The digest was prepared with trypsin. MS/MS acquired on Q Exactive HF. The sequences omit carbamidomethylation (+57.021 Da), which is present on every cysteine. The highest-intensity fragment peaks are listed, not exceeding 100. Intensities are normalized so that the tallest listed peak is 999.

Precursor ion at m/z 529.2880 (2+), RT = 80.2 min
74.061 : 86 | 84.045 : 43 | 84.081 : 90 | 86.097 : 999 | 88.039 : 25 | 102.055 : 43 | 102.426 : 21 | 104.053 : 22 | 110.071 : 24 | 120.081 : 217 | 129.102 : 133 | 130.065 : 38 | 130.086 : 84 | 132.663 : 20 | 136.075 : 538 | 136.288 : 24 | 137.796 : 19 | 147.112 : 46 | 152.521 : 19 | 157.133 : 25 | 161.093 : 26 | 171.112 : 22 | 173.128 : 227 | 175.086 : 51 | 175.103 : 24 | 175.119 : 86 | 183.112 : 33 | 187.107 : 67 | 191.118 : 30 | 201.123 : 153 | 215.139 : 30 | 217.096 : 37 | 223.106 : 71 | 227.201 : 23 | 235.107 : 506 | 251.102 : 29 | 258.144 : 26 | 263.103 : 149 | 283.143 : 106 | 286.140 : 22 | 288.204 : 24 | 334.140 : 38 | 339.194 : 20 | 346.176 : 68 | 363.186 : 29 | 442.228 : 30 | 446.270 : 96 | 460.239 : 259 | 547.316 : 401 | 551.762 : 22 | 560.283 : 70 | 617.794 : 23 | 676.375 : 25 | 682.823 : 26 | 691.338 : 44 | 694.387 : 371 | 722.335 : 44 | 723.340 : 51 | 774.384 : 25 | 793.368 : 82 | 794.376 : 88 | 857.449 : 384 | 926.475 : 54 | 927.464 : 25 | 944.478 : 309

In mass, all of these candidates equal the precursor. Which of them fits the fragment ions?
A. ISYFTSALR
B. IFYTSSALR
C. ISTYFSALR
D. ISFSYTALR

Result: A, ISYFTSALR. Matched fragment ions of the b and y series: 8 for A, 4 for B, 6 for C and 5 for D.

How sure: 99%
Peak labels: 175.119 = y1 | 288.204 = y2 | 446.270 = y4 | 547.316 = y5 | 694.387 = y6 | 857.449 = y7 | 944.478 = y8 | 201.123 = b2 | 676.375 = y6-H2O | 926.475 = y8-H2O | 927.464 = y8-NH3 | 183.112 = b2-H2O | 346.176 = b3-H2O | 173.128 = a2 | 223.106 = int SY-CO | 251.102 = int SY | 74.061 = T immonium | 86.097 = L/I immonium | 120.081 = F immonium | 136.075 = Y immonium
Looks chimeric with: DFAFDPSEK (2+, m/z 528.24): 147.112 = y1 | 263.103 = b2 | 334.140 = b3 | 363.186 = y3 | 460.239 = y4 | 722.335 = y6 | 793.368 = y7